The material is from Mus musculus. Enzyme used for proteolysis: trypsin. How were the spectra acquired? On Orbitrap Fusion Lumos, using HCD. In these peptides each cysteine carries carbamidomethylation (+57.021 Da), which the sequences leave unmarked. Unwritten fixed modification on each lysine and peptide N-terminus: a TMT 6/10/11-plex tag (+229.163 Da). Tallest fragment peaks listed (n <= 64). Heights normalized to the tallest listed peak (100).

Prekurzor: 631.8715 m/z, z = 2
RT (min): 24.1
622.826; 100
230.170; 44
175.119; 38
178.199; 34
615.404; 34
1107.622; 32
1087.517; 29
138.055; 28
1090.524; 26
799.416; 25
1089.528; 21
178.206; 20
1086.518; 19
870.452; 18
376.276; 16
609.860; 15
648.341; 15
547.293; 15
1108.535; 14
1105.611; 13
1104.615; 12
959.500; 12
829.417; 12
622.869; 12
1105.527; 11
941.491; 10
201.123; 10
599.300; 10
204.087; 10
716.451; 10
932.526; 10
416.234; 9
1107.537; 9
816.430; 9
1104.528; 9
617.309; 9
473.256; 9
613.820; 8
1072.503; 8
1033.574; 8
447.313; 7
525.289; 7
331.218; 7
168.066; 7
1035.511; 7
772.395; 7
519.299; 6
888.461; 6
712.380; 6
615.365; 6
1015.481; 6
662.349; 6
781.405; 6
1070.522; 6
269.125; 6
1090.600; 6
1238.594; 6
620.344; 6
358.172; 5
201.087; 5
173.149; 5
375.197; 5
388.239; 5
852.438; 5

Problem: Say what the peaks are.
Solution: 376.276 = y1 +K, 447.313 = y2 +A, 615.404 = y4 +PA, 716.451 = y5 +T, 932.526 = y7 +SE, 331.218 = b1 +T, 547.293 = b3 +SE, 648.341 = b4 +T, 816.430 = b6 +PA, 519.299 = a3, 620.344 = a4, 622.869 = precursor-H2O++, 230.170 = tag ion

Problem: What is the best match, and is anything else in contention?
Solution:
#1 TSETPAAK, secure